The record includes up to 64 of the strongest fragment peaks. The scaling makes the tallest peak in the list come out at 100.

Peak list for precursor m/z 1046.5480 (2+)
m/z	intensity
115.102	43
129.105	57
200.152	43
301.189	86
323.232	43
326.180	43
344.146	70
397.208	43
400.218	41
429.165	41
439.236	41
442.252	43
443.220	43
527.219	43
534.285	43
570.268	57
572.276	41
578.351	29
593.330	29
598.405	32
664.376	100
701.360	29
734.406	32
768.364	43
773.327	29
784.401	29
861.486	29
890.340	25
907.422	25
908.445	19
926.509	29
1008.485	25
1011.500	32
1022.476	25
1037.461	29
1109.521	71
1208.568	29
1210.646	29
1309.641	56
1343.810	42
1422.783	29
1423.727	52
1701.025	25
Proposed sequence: KVLDDVLTVSNEDAIAFSR [90%]
PTMs: none; Chemical formula: C91H150N24O32; Theoretical neutral mass: 2091.0848 Da; Backbone bonds with an ion: 7 of 18; From protein: Cysteine synthase (Cgl2562, Q8NML1); Protein's organism: Corynebacterium glutamicum; Order not shown by the fragments: K1-L7, E12-D13, I15-R19
Peak identities: 593.330 y5 | 664.376 y6 | 908.445 y8 | 1022.476 y9 | 1109.521 y10 | 1208.568 y11 | 1309.641 y12

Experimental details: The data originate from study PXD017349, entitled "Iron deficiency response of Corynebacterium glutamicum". In terms of species, the sample is from Corynebacterium glutamicum ATCC 13032. Sample details: strain: ATCC 13032; genotype: wild type; material: cells; medium: glucose minimal medium; time: late exponential phase; treatment: regular iron; dose: 36 µM iron. Digest: trypsin. What were the spectra measured on? TripleTOF 6600.